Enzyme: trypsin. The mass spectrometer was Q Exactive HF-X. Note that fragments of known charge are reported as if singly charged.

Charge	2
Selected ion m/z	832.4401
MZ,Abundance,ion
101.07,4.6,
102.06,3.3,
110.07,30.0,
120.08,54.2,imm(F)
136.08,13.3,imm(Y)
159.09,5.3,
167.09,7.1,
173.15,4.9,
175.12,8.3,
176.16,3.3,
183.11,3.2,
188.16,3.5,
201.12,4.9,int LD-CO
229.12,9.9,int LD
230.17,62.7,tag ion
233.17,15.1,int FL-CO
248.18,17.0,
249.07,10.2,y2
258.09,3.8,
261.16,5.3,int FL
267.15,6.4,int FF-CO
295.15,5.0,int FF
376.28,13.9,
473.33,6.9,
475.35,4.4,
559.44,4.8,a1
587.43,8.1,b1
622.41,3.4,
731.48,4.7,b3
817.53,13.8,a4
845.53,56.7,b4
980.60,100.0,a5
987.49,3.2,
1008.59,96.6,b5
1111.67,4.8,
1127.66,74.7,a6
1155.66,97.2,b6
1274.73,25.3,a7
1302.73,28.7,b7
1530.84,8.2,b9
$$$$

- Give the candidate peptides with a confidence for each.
  (tmt)-K(tmt)SGNYFFLDD
Assignment confidence: secure

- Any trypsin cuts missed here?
  1 left uncut: after K1.

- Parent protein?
  ATP-binding cassette sub-family E member 1 (ABCE1, P61221), residues 590 to 599.

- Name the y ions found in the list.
  y2.

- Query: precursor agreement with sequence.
  Taking 832.4402 as the calculated m/z, the error equals -0.2 ppm.